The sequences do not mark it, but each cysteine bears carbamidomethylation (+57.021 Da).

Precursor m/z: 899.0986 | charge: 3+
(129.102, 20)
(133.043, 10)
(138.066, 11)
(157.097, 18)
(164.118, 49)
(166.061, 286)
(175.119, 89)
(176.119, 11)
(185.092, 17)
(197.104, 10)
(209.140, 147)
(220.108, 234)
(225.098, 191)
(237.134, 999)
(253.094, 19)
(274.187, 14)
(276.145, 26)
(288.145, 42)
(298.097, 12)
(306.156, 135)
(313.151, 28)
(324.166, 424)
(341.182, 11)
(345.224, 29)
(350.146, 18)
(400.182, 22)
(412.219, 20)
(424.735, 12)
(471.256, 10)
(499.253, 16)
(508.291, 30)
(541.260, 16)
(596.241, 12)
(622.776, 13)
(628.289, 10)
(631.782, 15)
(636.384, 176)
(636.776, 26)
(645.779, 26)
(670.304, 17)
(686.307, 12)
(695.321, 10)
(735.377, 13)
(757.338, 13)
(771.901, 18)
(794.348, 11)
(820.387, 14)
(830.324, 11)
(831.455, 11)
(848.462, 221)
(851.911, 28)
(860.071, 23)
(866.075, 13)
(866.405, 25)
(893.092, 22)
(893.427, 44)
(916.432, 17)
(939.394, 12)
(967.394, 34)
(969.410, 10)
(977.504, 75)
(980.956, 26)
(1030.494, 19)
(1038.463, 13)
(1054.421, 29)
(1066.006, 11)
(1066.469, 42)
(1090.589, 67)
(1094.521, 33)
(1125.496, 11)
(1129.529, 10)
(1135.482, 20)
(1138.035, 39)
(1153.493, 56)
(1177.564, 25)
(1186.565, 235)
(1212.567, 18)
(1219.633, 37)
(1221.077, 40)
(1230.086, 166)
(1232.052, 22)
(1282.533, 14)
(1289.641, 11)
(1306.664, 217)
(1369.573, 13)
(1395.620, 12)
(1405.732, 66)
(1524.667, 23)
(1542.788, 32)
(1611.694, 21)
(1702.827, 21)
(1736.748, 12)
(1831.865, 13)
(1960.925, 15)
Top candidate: VHSPSGAVEECHVSELEPDKYAVR, probability 0.99
Modifications: only the fixed ones; Elemental formula: C115H179N33O40S; Calculated monoisotopic mass: 2694.2708 Da; Explained intensity: 77%; Cleavages seen: 21 of 23; Protein's organism: Homo sapiens; Precursor neutral mass: 2694.274 Da; Stretches of unproven order: S5-G6, P18-D19
Fragment ions: 237.134 (b2), 324.166 (b3), 1186.565 (y21++), 848.462 (y7), 1306.664 (y11), 225.098 (internal HS), 636.384 (y5), 1230.086 (y22++), 209.140 (a2), 306.156 (b3-H2O), 175.119 (y1), 977.504 (y8), 1090.589 (y9), 1405.732 (y12), 1153.493 (b11), 893.427 (p-NH3+++), 1221.077 (y22-H2O++), 1138.035 (y20++), 1219.633 (y10), 1542.788 (y13), 508.291 (y4), 345.224 (y3), 851.911 (y14++), 313.151 (internal PSGA), 980.956 (y16++), 645.779 (b12++), 636.776 (b12-H2O++), 1177.564 (y21-H2O++), 866.405 (y23+++ isotope), 893.092 (p-H2O+++), 1702.827 (y14), 412.219 (internal PSGAV), 1135.482 (b11-H2O), 1030.494 (y17++), 157.097 (internal SP-CO), 771.901 (y13++), 185.092 (internal SP), 916.432 (y15++), 541.260 (internal PSGAVE), 1960.925 (y16), 820.387 (y22+++), 274.187 (y2), 866.075 (y23+++), 1831.865 (y15), 735.377 (b8), 686.307 (b13-H2O++), 298.097 (internal CH), 424.735 (y7++), 1066.006 (y18++), 1125.496 (a11), 341.182 (internal PDK), 1289.641 (y11-NH3), 794.348 (b15-H2O++), 197.104 (internal HS-CO), 133.043 (imm. C(cam)), 695.321 (b13++), 1129.529 (y20-NH3++)

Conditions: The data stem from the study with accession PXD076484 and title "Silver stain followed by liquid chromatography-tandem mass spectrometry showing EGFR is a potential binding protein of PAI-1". Species: Homo sapiens. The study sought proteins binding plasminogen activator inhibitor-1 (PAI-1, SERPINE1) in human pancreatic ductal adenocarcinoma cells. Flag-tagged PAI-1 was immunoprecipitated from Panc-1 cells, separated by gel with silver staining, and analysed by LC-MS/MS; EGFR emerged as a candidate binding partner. Conditions of this sample: strain: Panc-1; material: pancreatic ductal adenocarcinoma cells; treatment: pull-down with bait Flag-PAI-1; extract: anti-Flag immunoprecipitate. Enzymatic digestion was performed using trypsin. Instrument: Q Exactive Plus, HCD.